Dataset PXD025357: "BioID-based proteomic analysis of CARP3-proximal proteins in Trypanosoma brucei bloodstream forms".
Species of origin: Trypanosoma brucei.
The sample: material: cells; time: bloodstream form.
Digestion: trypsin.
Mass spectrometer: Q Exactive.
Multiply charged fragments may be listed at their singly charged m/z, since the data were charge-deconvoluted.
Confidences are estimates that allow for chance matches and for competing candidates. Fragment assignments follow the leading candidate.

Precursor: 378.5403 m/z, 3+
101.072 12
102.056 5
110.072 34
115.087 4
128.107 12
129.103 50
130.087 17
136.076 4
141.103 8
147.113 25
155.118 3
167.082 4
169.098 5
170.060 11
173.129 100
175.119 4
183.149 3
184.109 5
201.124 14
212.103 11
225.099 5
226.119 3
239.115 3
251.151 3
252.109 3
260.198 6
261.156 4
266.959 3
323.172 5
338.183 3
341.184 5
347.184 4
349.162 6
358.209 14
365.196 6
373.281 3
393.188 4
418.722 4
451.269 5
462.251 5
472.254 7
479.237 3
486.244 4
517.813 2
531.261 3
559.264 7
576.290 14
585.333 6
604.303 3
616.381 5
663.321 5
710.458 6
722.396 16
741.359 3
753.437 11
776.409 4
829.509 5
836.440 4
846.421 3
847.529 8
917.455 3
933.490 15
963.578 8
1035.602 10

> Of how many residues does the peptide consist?
The peptide has 10 residues.

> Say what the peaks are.
y1 +K = 147.113, y2 +N = 261.156, y3 +P = 358.209, y4 +N = 472.254, y5 +L = 585.333, y6 +H = 722.396, y7 +N = 836.440, y7++ = 418.722, y8 +P = 933.490, b2 +TV = 201.124, b7 = 776.409, y1-H2O = 129.103, y1-NH3 = 130.087, y3-NH3 = 341.184, b6-NH3++ = 323.172, a2 = 173.129, internal-PN-CO = 184.109, internal-PN = 212.103, internal-HL = 251.151, internal-NH = 252.109, internal-PNH = 349.162, internal-NHL = 365.196, internal-NHLN = 479.237, internal-PNHLN = 576.290, Imm-H = 110.072

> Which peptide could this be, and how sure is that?
TVPNHLNPNK
Posterior probability: 99%
Not ruled out: -

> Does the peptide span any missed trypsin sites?
Zero.

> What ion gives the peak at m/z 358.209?
The annotation at m/z 358.209 is y3, which stands for the last 3 residues (PNK), charge 1+.